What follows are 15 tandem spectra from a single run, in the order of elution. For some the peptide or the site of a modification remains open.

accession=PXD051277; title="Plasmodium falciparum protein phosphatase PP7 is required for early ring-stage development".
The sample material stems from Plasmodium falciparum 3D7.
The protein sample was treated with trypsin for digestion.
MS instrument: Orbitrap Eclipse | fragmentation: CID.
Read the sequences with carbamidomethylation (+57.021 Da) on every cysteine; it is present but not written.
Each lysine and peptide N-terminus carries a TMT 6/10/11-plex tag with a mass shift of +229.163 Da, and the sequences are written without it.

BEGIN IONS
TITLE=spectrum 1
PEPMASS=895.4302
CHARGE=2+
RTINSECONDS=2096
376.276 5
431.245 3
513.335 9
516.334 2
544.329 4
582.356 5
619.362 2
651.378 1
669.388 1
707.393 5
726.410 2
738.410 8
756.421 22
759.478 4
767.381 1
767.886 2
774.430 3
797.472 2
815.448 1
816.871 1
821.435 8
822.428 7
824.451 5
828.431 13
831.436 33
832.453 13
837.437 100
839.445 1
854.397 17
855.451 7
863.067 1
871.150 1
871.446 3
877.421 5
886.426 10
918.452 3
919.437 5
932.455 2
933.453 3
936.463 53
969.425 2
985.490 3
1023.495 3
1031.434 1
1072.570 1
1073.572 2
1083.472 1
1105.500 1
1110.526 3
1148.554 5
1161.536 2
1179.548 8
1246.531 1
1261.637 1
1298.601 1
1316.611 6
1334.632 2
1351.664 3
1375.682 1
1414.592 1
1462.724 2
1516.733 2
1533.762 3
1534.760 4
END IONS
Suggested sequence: SNIYNN(+0.98)SSS(+79.97)HK (strong, 90%)
Backbone bonds with an ion: 9 of 10
Protein's organism: Plasmodium falciparum
Assignments: 376.276 [y_1]; 431.245 [b_2]; 513.335 [y_2]; 516.334 [a_3]; 544.329 [b_3]; 582.356 [y_3-98]; 669.388 [y_4-98]; 707.393 [b_4]; 756.421 [y_5-98]; 821.435 [b_5]; 854.397 [y_5]; 871.446 [y_6-98]; 886.426 [p-18^2+]; 918.452 [b_6-18]; 919.437 [b_6-17]; 936.463 [b_6]; 969.425 [y_6]; 985.490 [y_7-98]; 1023.495 [b_7]; 1083.472 [y_7]; 1110.526 [b_8]; 1148.554 [y_8-98]; 1179.548 [b_9-98]; 1246.531 [y_8]; 1261.637 [y_9-98]; 1316.611 [b_10-98]; 1375.682 [y_10-98]; 1414.592 [b_10]

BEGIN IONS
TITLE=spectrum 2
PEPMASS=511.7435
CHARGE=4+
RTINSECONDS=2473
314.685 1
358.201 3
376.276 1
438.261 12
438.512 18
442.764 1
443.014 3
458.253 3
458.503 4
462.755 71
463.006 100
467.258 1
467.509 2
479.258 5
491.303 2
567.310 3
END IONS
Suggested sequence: KGS(+79.97)IAS(+79.97)S(+79.97)SHDK (weak, 50%); alternatively KGS(+79.97)IASS(+79.97)S(+79.97)HDK (very weak, 10%); alternatively KGS(+79.97)IAS(+79.97)SS(+79.97)HDK (very weak, 10%); alternatively KGSIAS(+79.97)S(+79.97)S(+79.97)HDK (very weak, 5%); alternatively other (very weak, 25%)
Too few site-determining ions to place the modification firmly.
Assignments (best match): 314.685 [y_3^2+]; 358.201 [y_4^2+]; 376.276 [y_1]; 467.509 [y_9^3+]; 491.303 [y_2]

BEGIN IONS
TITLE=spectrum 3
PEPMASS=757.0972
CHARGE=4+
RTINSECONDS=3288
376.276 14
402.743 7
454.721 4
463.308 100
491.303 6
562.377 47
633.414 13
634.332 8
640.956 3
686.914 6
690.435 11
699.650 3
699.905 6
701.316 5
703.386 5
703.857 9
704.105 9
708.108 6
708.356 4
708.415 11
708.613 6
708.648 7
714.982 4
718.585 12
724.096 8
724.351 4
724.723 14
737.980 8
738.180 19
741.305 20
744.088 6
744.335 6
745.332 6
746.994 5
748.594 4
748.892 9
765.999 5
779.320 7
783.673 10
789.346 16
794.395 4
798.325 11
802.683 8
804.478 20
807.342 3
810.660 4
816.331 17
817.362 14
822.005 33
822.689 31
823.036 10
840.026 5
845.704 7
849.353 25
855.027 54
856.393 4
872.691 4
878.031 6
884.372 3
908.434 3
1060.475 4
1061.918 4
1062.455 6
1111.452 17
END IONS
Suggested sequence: GRKAS(+79.97)NDS(+79.97)YENS(+79.97)DVNGAVSK (weak, 55%); alternatively GRKAS(+79.97)NDS(+79.97)Y(+79.97)ENSDVNGAVSK (very weak, 10%); alternatively GRKAS(+79.97)NDSY(+79.97)ENS(+79.97)DVNGAVSK (very weak, 10%); alternatively other (very weak, 25%)
Too few site-determining ions to place the modification firmly.
Assignments (best match): 376.276 [y_1]; 402.743 [y_6^2+]; 463.308 [y_2]; 562.377 [y_3]; 633.414 [y_4]; 634.332 [b_7^2+]; 690.435 [y_5]; 741.305 [b_14^3+]; 779.320 [b_15^3+]; 798.325 [b_16^3+]; 804.478 [y_6]; 822.005 [b_17^3+]; 855.027 [b_18^3+]; 1061.918 [b_13^2+]; 1062.455 [b_14-98^2+]; 1111.452 [b_14^2+]

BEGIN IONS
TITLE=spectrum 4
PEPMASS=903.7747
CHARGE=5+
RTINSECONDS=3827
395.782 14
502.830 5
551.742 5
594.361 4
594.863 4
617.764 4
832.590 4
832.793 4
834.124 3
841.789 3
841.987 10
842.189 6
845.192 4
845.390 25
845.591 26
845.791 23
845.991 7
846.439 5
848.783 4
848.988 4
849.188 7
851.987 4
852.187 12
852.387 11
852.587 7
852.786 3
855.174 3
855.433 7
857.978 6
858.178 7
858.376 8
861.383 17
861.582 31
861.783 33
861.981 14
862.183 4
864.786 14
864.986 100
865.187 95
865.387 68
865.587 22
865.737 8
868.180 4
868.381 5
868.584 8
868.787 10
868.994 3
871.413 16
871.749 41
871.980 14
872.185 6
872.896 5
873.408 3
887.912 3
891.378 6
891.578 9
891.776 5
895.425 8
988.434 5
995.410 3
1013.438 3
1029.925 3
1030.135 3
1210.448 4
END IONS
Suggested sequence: HNYNDDNM(+15.99)FNDQHNS(+79.97)IHT(+79.97)DMEHDNS(+79.97)VDGKK (very weak, 25%); alternatively HNYNDDNMFNDQHNS(+79.97)IHT(+79.97)DM(+15.99)EHDNS(+79.97)VDGKK (very weak, 25%); alternatively other (weak, 50%)
Too few site-determining ions to place the modification firmly.
Assignments (best match): 395.782 [y_3^2+]; 502.830 [y_5^2+]; 551.742 [b_7^2+]; 594.361 [y_7-98^2+]; 594.863 [y_7-98^2+ iso1]; 873.408 [b_5]; 988.434 [b_6]

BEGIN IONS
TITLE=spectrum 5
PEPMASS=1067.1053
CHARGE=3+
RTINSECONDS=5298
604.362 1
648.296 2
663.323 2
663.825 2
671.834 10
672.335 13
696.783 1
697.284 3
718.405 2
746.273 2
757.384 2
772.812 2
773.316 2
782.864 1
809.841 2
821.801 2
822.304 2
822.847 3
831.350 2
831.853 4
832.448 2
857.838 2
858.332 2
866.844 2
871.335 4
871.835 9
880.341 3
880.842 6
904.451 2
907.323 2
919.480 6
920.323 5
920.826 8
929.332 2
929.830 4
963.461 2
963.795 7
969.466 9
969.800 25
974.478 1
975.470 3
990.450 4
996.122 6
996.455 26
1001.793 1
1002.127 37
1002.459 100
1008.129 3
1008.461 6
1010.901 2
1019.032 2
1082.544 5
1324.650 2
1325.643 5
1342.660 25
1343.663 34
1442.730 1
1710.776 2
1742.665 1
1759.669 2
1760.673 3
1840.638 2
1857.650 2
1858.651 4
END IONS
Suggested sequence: NFHEFS(+79.97)S(+79.97)HDS(+79.97)TVPYYSNNNNK (moderate, 75%); alternatively NFHEFS(+79.97)S(+79.97)HDST(+79.97)VPYYSNNNNK (very weak, 10%); alternatively other (very weak, 15%)
Too few site-determining ions to place the modification firmly.
Protein's organism: Plasmodium falciparum
Assignments (best match): 604.362 [y_3]; 663.323 [y_9-17^2+]; 663.825 [y_9-17^2+ iso1]; 671.834 [y_9^2+]; 672.335 [y_9^2+ iso1]; 696.783 [b_9-98^2+]; 718.405 [y_4]; 757.384 [b_4]; 832.448 [y_5]; 880.341 [b_12-98^2+]; 904.451 [b_5]; 919.480 [y_6]; 920.323 [b_12-18^2+]; 920.826 [b_12-18^2+ iso1]; 929.332 [b_12^2+]; 1082.544 [y_7]; 1324.650 [y_9-18]; 1325.643 [y_9-17]; 1342.660 [y_9]; 1343.663 [y_9 iso1]; 1759.669 [b_12-98]; 1760.673 [b_12-98 iso1]; 1840.638 [b_12-17]; 1857.650 [b_12]

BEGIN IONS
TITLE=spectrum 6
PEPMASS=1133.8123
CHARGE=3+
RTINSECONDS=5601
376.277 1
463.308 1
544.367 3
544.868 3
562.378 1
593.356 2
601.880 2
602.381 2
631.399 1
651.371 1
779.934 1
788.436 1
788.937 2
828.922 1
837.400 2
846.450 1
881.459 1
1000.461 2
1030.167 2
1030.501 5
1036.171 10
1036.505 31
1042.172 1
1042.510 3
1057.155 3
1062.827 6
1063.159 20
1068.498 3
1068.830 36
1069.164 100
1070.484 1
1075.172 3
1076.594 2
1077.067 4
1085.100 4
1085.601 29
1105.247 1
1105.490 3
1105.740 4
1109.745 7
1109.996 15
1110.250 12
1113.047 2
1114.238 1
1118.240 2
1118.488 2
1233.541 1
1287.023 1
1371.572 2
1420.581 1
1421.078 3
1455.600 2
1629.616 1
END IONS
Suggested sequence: YNNSEYS(+79.97)YNS(+79.97)DEEDDKVS(+79.97)VSK (moderate, 65%); alternatively YNNSEYS(+79.97)Y(+79.97)NSDEEDDKVS(+79.97)VSK (very weak, 10%); alternatively YNNSEYSY(+79.97)NS(+79.97)DEEDDKVS(+79.97)VSK (very weak, 10%); alternatively other (very weak, 15%)
Too few site-determining ions to place the modification firmly.
Protein's organism: Plasmodium falciparum
Assignments (best match): 376.277 [y_1]; 463.308 [y_2]; 544.367 [y_3-18]; 562.378 [y_3]; 593.356 [y_6^2+]; 601.880 [y_7-98^2+]; 602.381 [y_7-98^2+ iso1]; 631.399 [y_4-98]; 788.436 [y_10-98^2+]; 788.937 [y_10-98^2+ iso1]; 837.400 [b_5]; 1000.461 [b_6]

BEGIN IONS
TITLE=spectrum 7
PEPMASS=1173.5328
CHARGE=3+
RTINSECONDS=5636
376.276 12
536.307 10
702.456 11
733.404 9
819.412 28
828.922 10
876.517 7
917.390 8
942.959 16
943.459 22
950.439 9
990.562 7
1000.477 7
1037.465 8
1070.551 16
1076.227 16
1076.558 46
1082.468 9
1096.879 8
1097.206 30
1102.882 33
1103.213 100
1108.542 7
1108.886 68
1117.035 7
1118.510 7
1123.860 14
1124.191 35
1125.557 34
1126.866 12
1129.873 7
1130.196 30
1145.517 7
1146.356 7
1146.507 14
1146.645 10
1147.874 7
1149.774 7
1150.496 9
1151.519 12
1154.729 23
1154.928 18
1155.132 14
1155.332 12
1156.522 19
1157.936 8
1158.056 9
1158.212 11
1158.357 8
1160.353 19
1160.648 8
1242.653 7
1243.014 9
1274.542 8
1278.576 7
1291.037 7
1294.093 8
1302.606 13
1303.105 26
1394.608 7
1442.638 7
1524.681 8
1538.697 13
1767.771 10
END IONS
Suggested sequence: no confident match

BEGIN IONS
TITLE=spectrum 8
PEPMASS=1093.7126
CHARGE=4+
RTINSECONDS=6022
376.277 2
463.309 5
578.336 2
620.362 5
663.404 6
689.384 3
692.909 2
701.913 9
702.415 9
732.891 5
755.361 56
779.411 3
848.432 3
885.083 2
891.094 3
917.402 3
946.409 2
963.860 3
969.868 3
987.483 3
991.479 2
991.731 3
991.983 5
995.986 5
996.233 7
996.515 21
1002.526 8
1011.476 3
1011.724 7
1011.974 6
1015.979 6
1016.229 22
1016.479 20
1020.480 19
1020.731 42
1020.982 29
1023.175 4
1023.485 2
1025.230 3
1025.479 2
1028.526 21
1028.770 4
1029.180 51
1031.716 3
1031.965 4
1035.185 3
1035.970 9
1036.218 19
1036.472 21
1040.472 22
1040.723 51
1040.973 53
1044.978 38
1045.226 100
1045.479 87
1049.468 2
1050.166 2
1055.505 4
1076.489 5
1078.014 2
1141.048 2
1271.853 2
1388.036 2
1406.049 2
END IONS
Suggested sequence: not identified

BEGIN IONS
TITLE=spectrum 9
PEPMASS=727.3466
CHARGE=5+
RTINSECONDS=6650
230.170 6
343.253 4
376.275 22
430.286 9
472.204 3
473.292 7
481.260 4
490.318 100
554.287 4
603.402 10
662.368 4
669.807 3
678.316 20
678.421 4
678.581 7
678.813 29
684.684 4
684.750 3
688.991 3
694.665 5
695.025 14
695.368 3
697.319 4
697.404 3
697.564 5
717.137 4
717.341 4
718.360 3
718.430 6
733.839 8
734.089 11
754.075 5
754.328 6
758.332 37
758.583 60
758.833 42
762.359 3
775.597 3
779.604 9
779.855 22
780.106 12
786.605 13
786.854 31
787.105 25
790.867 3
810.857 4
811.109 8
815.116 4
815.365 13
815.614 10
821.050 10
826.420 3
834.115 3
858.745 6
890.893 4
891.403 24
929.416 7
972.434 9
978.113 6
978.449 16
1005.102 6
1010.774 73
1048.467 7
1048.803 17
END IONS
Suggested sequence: RILKS(+79.97)S(+79.97)EEVGEHT(+79.97)NS(+79.97)IINEDINK (weak, 45%); alternatively other (weak, 55%)
Assignments: 230.170 [intact tag]; 376.275 [y_1]; 472.204 [int(INED)]; 473.292 [y_2-17]; 481.260 [y_6^2+]; 490.318 [y_2]; 554.287 [b_9^3+]; 603.402 [y_3]; 718.430 [y_4]; 891.403 [b_17^3+]; 929.416 [b_18^3+]; 972.434 [b_19^3+]; 1010.774 [b_20^3+]; 1048.467 [b_21^3+]; 1048.803 [b_21^3+ iso1]

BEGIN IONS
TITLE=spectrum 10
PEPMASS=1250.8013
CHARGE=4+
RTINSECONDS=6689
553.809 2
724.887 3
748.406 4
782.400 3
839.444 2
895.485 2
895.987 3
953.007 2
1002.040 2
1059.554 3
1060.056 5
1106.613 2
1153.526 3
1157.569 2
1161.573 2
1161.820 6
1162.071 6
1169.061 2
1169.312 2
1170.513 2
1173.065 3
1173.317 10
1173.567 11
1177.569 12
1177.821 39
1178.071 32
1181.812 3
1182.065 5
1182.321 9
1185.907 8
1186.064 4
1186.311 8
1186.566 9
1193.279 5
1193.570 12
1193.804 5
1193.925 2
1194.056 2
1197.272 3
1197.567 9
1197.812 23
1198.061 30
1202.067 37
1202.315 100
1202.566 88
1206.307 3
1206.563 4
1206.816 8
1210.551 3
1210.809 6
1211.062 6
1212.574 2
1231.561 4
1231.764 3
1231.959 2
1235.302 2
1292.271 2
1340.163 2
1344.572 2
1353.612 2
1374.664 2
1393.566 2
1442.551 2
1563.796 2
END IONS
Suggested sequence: KSETSDINDDLINVDM(+15.99)HEFS(+79.97)NNEKDES(+79.97)S(+79.97)DENEK (weak, 50%); alternatively other (weak, 50%)
Assignments: 553.809 [b_6^2+]; 724.887 [b_9^2+]; 748.406 [y_4]; 782.400 [b_10^2+]; 895.485 [b_12^2+]; 895.987 [b_12^2+ iso1]; 1002.040 [b_14^2+]; 1059.554 [b_15^2+]; 1060.056 [b_15^2+ iso1]; 1106.613 [b_6]; 1563.796 [b_10]

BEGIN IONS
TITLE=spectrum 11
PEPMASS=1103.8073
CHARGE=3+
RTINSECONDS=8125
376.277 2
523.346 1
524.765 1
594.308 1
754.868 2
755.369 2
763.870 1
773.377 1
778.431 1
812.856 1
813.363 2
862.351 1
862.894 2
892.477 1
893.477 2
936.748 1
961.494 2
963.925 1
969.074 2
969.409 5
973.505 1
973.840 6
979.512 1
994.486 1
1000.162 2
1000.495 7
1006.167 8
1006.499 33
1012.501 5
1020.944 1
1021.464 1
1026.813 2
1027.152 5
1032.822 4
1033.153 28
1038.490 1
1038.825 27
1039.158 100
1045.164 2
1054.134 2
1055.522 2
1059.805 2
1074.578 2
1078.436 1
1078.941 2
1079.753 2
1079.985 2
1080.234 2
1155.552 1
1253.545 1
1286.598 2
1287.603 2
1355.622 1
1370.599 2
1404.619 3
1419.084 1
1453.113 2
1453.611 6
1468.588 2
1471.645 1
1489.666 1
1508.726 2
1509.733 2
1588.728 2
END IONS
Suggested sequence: SYNALNS(+79.97)LNSDVSNNS(+79.97)IS(+79.97)RNS(+79.97)FK (very weak, 10%); alternatively SYNALNS(+79.97)LNS(+79.97)DVSNNSIS(+79.97)RNS(+79.97)FK (very weak, 10%); alternatively SYNALNS(+79.97)LNSDVS(+79.97)NNSIS(+79.97)RNS(+79.97)FK (very weak, 5%); alternatively SYNALNS(+79.97)LNS(+79.97)DVSNNS(+79.97)ISRNS(+79.97)FK (very weak, 5%); alternatively other (moderate, 70%)
Too few site-determining ions to place the modification firmly.
Assignments (best match): 376.277 [y_1]; 523.346 [y_2]; 594.308 [b_3]; 778.431 [b_5]; 812.856 [y_11-98^2+]; 892.477 [b_6]; 961.494 [b_7-98]; 1074.578 [b_8-98]; 1286.598 [b_9]; 1287.603 [b_9 iso1]; 1355.622 [b_10-18]; 1471.645 [b_11-17]

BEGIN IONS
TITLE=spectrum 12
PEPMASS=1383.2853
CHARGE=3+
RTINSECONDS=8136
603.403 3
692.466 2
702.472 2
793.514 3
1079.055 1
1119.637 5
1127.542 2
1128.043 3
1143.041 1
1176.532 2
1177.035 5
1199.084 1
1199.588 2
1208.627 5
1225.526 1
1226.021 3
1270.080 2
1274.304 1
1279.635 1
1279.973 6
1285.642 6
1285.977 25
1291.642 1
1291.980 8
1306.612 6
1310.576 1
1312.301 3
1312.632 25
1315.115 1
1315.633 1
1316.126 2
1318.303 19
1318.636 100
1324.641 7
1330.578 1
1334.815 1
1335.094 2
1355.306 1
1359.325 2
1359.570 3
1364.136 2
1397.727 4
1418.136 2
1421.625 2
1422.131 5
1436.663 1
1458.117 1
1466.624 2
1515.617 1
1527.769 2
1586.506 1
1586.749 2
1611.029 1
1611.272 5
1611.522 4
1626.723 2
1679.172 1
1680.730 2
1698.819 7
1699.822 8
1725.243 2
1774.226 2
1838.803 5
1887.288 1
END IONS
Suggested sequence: IIHVTPNDYDEGDGYVEHIYS(+79.97)DGS(+79.97)NS(+79.97)VVNIK (moderate, 75%); alternatively IIHVTPNDYDEGDGYVEHIY(+79.97)SDGS(+79.97)NS(+79.97)VVNIK (very weak, 10%); alternatively other (very weak, 15%)
Too few site-determining ions to place the modification firmly.
Protein's organism: Plasmodium falciparum
Assignments (best match): 603.403 [y_3]; 692.466 [b_4]; 702.472 [y_4]; 793.514 [b_5]; 1119.637 [b_8]; 1176.532 [y_18-98^2+]; 1177.035 [y_18-98^2+ iso1]; 1199.084 [b_19^2+]; 1199.588 [b_19^2+ iso1]; 1208.627 [y_9-98]; 1225.526 [y_18^2+]; 1226.021 [y_18^2+ iso1]; 1306.612 [y_9]; 1315.115 [b_21-98^2+]; 1397.727 [b_10]; 1421.625 [y_10]; 1698.819 [b_13]; 1699.822 [b_13 iso1]

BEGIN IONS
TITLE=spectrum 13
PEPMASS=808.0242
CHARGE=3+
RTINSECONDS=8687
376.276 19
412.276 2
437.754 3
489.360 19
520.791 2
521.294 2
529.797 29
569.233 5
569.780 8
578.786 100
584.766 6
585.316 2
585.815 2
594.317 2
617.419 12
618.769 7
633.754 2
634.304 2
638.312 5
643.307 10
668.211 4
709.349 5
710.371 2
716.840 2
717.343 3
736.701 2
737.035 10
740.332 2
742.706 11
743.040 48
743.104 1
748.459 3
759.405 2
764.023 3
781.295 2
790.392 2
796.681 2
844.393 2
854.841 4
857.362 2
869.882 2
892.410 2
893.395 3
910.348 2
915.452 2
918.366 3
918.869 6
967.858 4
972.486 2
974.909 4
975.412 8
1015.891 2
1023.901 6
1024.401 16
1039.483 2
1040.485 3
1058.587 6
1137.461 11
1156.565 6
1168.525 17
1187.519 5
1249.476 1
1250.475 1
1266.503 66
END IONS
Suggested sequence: S(+79.97)IQAS(+79.97)NFEPSGS(+79.97)MQLK (very strong, 98%)
Backbone bonds with an ion: 11 of 15
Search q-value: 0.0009
Protein's organism: Plasmodium falciparum
Assignments: 376.276 [y_1]; 412.276 [b_2-98]; 437.754 [y_6-98^2+]; 489.360 [y_2]; 529.797 [y_8-98^2+]; 569.780 [y_8-18^2+]; 578.786 [y_8^2+]; 594.317 [y_9-98^2+]; 617.419 [y_3]; 634.304 [y_9-18^2+]; 638.312 [b_3]; 643.307 [y_9^2+]; 668.211 [int(PSGS(+79.97)MQ)]; 709.349 [b_4]; 716.840 [y_10^2+]; 748.459 [y_4]; 857.362 [y_12^2+]; 892.410 [b_6-98]; 915.452 [y_5]; 972.486 [y_6]; 1039.483 [b_7-98]; 1040.485 [b_7-98 iso1]; 1058.587 [y_8-98]; 1137.461 [b_7]; 1156.565 [y_8]; 1168.525 [b_8-98]; 1249.476 [b_8-17]; 1250.475 [b_8-17 iso1]; 1266.503 [b_8]

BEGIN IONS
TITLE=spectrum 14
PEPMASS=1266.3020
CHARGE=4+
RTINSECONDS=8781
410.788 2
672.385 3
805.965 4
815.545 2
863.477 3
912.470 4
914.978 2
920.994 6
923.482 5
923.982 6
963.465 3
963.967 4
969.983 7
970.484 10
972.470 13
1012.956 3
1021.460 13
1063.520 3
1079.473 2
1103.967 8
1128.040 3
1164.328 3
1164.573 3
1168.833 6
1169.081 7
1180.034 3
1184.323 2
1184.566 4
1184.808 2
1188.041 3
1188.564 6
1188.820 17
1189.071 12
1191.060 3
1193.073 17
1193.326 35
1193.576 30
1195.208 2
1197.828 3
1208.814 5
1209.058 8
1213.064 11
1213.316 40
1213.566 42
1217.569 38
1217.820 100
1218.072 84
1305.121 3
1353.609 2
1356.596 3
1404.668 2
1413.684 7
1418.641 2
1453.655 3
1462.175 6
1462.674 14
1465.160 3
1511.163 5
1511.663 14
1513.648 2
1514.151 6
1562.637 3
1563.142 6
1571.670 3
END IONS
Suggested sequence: LKDEGNVEALT(+79.97)DDGEEGS(+79.97)IDEADPYSDYFS(+79.97)S(+79.97)DSKK (very weak, 15%); alternatively LKDEGNVEALT(+79.97)DDGEEGS(+79.97)IDEADPYS(+79.97)DYFSS(+79.97)DSKK (very weak, 15%); alternatively LKDEGNVEALT(+79.97)DDGEEGS(+79.97)IDEADPYS(+79.97)DYFS(+79.97)SDSKK (very weak, 15%); alternatively LKDEGNVEALT(+79.97)DDGEEGS(+79.97)IDEADPYSDYFSS(+79.97)DS(+79.97)KK (very weak, 10%); alternatively other (weak, 45%)
Too few site-determining ions to place the modification firmly.
Assignments (best match): 410.788 [y_3^2+]; 672.385 [b_8^2+]; 805.965 [b_11-98^2+]; 815.545 [b_3]; 863.477 [b_12-98^2+]; 912.470 [b_12^2+]; 920.994 [b_13-98^2+]; 969.983 [b_13^2+]; 970.484 [b_13^2+ iso1]; 972.470 [y_12-98^2+]; 1012.956 [y_12-17^2+]; 1021.460 [y_12^2+]; 1353.609 [b_20^2+]; 1404.668 [b_22-98^2+]; 1453.655 [b_22^2+]; 1462.175 [b_23-98^2+]; 1462.674 [b_23-98^2+ iso1]; 1511.163 [b_23^2+]; 1511.663 [b_23^2+ iso1]; 1513.648 [y_22-98^2+]; 1514.151 [y_22-98^2+ iso1]; 1562.637 [y_22^2+]; 1563.142 [y_22^2+ iso1]

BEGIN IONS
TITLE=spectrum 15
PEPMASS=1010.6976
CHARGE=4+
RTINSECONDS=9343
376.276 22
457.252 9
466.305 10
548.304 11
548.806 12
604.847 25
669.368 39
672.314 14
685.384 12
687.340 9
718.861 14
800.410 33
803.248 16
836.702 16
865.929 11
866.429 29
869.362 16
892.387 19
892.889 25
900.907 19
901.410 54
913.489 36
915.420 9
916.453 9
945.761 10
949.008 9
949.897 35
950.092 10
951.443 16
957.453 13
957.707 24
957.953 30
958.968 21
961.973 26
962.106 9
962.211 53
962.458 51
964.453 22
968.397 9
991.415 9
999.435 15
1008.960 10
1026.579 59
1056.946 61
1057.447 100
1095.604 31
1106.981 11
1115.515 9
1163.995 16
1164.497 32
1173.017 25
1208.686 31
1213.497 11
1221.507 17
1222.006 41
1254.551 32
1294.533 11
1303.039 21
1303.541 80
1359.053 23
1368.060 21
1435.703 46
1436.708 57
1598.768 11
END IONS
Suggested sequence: NNLNDLLS(+79.97)LEYDDVDVDS(+79.97)NEDNDKS(+79.97)EK (very strong, 99%)
Backbone bonds with an ion: 14 of 26
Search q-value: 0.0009
Protein's organism: Plasmodium falciparum
Assignments: 376.276 [y_1]; 466.305 [y_4-98^2+]; 672.314 [y_3]; 685.384 [b_4]; 687.340 [y_7^2+]; 800.410 [b_5]; 892.387 [y_10^2+]; 892.889 [y_10^2+ iso1]; 900.907 [y_11-98^2+]; 913.489 [b_6]; 949.897 [y_11^2+]; 999.435 [y_12^2+]; 1026.579 [b_7]; 1056.946 [y_13^2+]; 1057.447 [y_13^2+ iso1]; 1095.604 [b_8-98]; 1163.995 [y_15^2+]; 1164.497 [y_15^2+ iso1]; 1208.686 [b_9-98]; 1221.507 [y_16^2+]; 1222.006 [y_16^2+ iso1]; 1294.533 [y_17-17^2+]; 1303.039 [y_17^2+]; 1359.053 [y_18-17^2+]; 1435.703 [b_10]; 1436.708 [b_10 iso1]; 1598.768 [b_11]